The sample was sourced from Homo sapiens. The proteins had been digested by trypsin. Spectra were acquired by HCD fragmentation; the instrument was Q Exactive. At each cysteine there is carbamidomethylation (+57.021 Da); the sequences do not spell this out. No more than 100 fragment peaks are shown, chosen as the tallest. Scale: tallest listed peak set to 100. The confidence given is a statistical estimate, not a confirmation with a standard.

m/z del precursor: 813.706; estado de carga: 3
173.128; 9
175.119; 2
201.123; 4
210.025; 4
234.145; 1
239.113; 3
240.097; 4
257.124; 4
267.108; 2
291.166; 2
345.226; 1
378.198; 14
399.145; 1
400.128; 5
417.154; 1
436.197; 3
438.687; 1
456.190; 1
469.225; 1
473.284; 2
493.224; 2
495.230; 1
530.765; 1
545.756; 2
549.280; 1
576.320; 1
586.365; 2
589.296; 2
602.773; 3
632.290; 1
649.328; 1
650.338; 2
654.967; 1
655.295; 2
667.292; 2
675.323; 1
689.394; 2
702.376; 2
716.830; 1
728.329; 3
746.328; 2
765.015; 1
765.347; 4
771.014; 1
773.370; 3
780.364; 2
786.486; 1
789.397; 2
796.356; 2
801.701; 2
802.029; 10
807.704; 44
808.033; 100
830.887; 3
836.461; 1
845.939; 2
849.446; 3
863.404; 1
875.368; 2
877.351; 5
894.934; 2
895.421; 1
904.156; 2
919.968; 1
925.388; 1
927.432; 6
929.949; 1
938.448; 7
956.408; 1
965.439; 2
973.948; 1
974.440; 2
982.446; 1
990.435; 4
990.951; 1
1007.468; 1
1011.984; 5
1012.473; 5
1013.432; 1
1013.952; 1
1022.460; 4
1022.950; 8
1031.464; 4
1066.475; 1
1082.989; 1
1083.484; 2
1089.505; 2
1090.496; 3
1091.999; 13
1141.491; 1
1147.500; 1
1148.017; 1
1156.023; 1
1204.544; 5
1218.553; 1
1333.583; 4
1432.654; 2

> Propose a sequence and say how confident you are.
QQCFSKDIVENYFMRDSGSK 99%

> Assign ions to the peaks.
234.145 is y2, 291.166 is y3, 378.198 is y4, 493.224 is y5, 649.328 is y6, 780.364 is y7, 927.432 is y8, 1090.496 is y9, 545.756 is y9++, 1204.544 is y10, 602.773 is y10++, 1333.583 is y11, 667.292 is y11++, 1432.654 is y12, 716.830 is y12++, 773.370 is y13++, 830.887 is y14++, 894.934 is y15++, 938.448 is y16++, 1011.984 is y17++, 1091.999 is y18++, 1156.023 is y19++, 257.124 is b2, 417.154 is b3, 1007.468 is b8, 973.948 is b15++, 1031.464 is b16++, 1082.989 is y18-H2O++, 1083.484 is y18-NH3++, 1147.500 is y19-NH3++, 239.113 is b2-H2O, 240.097 is b2-NH3, 399.145 is b3-H2O, 400.128 is b3-NH3, 877.351 is b7-NH3, 438.687 is b7-H2O++, 990.435 is b8-NH3, 495.230 is b8-H2O++, 1089.505 is b9-NH3, 1218.553 is b10-NH3, 965.439 is b15-NH3++, 1022.460 is b16-H2O++, 1022.950 is b16-NH3++, 1066.475 is b17-NH3++, 807.704 is p-H2O+++, 808.033 is p-NH3+++

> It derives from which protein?
Transcription intermediary factor 1-beta (TRIM28, Q13263), residues 122 to 141.

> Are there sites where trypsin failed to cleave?
Uncut after K6 and R15; total 2.

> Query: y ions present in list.
y2, y3, y4, y5, y6, y7, y8, y9, y10, y11, y12, y13, y14, y15, y16, y17, y18 and y19.

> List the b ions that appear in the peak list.
b2, b3, b8, b15 and b16.